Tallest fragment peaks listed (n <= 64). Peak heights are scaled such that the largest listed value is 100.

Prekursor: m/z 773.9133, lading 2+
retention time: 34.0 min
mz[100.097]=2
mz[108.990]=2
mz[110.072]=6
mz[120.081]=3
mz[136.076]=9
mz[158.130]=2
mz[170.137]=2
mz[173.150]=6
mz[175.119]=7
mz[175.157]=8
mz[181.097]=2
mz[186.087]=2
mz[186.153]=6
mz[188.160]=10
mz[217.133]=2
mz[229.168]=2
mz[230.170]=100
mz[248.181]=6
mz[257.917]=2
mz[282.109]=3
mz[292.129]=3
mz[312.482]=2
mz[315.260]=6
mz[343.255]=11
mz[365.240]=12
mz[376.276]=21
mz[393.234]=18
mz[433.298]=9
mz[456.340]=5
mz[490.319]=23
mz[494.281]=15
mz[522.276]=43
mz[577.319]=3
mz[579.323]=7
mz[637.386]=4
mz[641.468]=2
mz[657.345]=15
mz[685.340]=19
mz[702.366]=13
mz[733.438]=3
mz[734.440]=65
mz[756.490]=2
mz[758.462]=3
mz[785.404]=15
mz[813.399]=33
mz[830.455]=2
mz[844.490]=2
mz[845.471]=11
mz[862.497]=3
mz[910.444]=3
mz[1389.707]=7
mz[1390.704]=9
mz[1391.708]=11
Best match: [+229.1629]-YEYQPFGGK[+229.1629]
Confidence: confident
Formula: C68[13C]8H109N13[15N]2O19; Monoisotopic mass: 1545.8233 Da; Precursor error: -7.3 ppm; Matched intensity: 73%; Bond coverage: 8 of 8; From protein: WD repeat domain 1 (wdr1, Q7ZVQ3); Protein positions: 96-104; Measured neutral mass: 1545.812 Da
What each peak is: 230.17 (tag ion) | 734.44 (y5) | 522.28 (b2) | 813.40 (b4) | 490.32 (y3) | 376.28 (y1) | 685.34 (b3) | 393.23 (b1) | 785.40 (a4) | 657.35 (a3) | 494.28 (a2) | 365.24 (a1) | 845.47 (y6-NH3) | 136.08 (imm. Y) | 433.30 (y2) | 637.39 (y4) | 120.08 (imm. F) | 292.13 (internal YQ) | 862.50 (y6) | 910.44 (b5)

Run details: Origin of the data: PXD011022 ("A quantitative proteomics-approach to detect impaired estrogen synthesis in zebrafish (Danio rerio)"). Sample species: Danio rerio. Sample details: material: testis; time: 21 days exposure. Proteins were digested with trypsin. Spectrometer: Q Exactive.